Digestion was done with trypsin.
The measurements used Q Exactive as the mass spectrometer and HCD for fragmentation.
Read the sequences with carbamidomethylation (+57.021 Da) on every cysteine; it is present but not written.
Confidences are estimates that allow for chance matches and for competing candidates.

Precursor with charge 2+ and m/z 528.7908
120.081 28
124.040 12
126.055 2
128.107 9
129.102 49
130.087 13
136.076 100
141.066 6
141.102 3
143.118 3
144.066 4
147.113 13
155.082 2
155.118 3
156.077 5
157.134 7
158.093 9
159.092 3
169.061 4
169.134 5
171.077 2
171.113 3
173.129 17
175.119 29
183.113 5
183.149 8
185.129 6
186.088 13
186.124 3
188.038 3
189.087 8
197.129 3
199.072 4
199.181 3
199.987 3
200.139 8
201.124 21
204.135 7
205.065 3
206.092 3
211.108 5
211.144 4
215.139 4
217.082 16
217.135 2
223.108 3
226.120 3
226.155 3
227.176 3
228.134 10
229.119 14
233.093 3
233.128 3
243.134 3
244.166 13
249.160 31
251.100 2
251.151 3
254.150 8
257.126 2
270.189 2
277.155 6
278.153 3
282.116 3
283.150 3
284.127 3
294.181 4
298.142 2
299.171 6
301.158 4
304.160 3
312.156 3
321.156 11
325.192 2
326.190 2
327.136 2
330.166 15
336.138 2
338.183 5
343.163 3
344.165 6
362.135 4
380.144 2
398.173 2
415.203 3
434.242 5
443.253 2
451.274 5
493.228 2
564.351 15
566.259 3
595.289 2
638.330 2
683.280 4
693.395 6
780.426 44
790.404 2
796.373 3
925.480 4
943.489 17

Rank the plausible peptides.
IYSELLYR - 99%

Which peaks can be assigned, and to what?
136.076 (imm Y), 158.093 (y1-17), 175.119 (y1), 249.160 (a2), 277.155 (b2), 312.156 (internal SEL-18), 321.156 (y2-17), 330.166 (internal SEL), 338.183 (y2), 362.135 (internal YSE-18), 380.144 (internal YSE), 434.242 (y3-17), 443.253 (internal SELL), 493.228 (b4), 564.351 (y4), 693.395 (y5), 780.426 (y6), 925.480 (y7-18), 943.489 (y7)

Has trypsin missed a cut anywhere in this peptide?
No missed sites.

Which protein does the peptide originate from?
Uncharacterized protein (TDE_0443, Q73QK0), residues 108 to 115.

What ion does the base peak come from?
Peak m/z 136.076 -> imm Y: the immonium ion of tyrosine.

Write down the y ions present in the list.
y1, y2, y4, y5, y6 and y7.